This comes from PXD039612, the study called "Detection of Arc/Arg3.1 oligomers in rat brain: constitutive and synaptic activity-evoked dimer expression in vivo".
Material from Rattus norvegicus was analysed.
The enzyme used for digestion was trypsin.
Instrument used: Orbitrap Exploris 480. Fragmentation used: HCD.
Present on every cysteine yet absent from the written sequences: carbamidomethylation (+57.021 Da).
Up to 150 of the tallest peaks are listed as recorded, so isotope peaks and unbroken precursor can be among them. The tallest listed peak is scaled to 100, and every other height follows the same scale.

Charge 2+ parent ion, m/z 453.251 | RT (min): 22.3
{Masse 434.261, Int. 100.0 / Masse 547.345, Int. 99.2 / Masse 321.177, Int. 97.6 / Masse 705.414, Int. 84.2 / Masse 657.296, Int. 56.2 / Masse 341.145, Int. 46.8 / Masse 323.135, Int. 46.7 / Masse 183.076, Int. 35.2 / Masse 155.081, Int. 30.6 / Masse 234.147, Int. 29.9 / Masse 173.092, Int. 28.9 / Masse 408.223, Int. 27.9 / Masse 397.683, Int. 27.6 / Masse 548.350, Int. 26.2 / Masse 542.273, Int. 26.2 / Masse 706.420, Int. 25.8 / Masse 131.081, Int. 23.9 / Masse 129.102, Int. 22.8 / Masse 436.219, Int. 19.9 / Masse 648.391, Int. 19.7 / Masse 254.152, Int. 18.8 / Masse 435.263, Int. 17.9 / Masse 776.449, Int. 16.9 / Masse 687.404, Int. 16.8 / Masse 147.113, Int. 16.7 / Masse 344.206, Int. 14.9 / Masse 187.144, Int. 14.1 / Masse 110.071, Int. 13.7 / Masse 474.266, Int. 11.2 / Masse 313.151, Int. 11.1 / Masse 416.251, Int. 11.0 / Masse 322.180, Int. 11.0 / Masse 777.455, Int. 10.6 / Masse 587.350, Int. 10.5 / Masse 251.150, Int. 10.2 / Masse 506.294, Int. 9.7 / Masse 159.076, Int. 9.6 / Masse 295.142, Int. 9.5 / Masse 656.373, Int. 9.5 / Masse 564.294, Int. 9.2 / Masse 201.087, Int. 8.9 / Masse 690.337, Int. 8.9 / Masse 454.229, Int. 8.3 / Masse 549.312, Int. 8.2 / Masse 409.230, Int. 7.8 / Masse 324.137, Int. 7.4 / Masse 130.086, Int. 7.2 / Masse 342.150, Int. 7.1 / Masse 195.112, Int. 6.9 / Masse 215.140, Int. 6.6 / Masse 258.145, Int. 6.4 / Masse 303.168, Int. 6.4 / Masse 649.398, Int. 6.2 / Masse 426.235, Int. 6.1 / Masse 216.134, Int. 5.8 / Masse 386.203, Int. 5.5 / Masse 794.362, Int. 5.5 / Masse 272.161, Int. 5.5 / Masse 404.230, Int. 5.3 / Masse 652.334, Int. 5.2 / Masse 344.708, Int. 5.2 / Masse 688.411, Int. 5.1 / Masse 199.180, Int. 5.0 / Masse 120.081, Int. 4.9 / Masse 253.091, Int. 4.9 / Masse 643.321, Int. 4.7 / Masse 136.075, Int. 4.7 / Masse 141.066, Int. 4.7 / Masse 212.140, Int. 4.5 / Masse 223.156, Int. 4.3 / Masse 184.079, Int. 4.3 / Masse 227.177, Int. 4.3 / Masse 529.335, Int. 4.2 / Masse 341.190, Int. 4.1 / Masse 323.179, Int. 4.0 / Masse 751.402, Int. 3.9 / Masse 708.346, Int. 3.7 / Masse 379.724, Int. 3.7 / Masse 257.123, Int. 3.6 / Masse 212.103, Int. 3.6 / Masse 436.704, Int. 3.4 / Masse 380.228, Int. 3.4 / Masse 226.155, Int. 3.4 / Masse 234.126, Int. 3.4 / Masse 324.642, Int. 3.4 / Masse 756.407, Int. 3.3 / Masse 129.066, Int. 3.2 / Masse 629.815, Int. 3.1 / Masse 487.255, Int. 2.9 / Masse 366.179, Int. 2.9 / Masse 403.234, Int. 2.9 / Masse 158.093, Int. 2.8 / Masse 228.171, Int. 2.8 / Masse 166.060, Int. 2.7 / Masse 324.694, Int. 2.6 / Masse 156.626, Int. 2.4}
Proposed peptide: EAGTLLSSK, 0.99
PTMs: none; Chemical formula: C38H68N10O15; Bond coverage: 8 of 8; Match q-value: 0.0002; Precursor neutral mass: 904.487 Da; Residues whose order the peaks leave open: none
Ion assignments: 147.113 -> y1, 234.147 -> y2, 321.177 -> y3, 434.261 -> y4, 547.345 -> y5, 648.391 -> y6, 705.414 -> y7, 776.449 -> y8, 201.087 -> b2, 129.102 -> y1-H2O, 130.086 -> y1-NH3, 216.134 -> y2-H2O, 303.168 -> y3-H2O, 416.251 -> y4-H2O, 529.335 -> y5-H2O, 687.404 -> y7-H2O, 344.206 -> y7-H2O(2+), 379.724 -> y8-H2O(2+), 183.076 -> b2-H2O, 341.145 -> b4-H2O, 173.092 -> a2, 129.066 -> int(AG), 131.081 -> int(GT-CO), 141.066 -> int(GT-H2O), 159.076 -> int(GT), 187.144 -> int(TL-CO), 199.180 -> int(LL-CO), 215.140 -> int(TL), 227.177 -> int(LL), 254.152 -> int(GTL-H2O), 272.161 -> int(GTL), 184.079 -> b2-H2O isotope, 322.180 -> y3 isotope, 342.150 -> b4-H2O isotope, 344.708 -> y7-H2O(2+) isotope, 380.228 -> y8-H2O(2+) isotope, 435.263 -> y4 isotope, 548.350 -> y5 isotope, 649.398 -> y6 isotope, 688.411 -> y7-H2O isotope, 706.420 -> y7 isotope, 777.455 -> y8 isotope